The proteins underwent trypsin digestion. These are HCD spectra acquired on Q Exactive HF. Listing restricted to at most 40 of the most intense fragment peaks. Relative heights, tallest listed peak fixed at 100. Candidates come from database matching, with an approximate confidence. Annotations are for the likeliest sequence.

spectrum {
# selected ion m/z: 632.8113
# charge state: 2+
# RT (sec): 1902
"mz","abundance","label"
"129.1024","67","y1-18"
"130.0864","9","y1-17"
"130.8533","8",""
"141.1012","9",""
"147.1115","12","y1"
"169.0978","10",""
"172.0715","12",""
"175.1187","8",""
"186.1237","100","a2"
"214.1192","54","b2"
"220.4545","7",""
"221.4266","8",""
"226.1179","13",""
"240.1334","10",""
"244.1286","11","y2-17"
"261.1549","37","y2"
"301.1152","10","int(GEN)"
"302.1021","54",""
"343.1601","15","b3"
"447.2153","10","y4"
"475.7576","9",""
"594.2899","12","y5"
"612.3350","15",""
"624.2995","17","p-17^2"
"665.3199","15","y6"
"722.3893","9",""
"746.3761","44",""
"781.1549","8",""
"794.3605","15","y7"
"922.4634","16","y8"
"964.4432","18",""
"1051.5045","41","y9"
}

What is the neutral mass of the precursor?
With 1.00728 as the proton mass, (m/z − 1.00728) × 2 = 1263.608 Da.

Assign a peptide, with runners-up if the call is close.
NVEKEAFGENK, 0.99

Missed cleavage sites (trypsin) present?
It contains 1, located after K4.